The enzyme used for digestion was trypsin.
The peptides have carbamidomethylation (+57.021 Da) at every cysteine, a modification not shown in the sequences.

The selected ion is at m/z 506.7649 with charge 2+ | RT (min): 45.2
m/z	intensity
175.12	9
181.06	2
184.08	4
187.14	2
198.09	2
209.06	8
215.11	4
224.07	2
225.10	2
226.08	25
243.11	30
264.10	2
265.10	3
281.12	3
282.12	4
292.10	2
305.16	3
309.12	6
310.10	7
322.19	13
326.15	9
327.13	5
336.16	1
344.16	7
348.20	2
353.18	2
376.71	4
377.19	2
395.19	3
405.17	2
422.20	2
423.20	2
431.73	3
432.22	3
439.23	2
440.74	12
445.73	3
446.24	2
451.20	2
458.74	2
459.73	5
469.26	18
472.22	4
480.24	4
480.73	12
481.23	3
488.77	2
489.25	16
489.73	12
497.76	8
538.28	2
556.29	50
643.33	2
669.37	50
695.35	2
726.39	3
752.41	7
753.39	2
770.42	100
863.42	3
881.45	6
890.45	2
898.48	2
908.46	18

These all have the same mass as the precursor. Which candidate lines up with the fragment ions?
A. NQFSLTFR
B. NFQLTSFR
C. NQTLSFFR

Best fit: C

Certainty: near certain, 99%
Assignments: 770.42 y6 | 556.29 y4 | 669.37 y5 | 243.11 b2 | 226.08 b2-17 | 469.26 y3 | 322.19 y2 | 440.74 y7-18^2 | 175.12 y1 | 326.15 b3-18 | 497.76 parent-18^2 | 752.41 y6-18 | 344.16 b3 | 881.45 y7-17 | 327.13 b3-17 | 215.11 a2 | 376.71 y6-18^2 | 305.16 y2-17 | 439.23 b4-18 | 225.10 b2-18 | 898.48 y7 | 538.28 y4-18 | 753.39 y6-17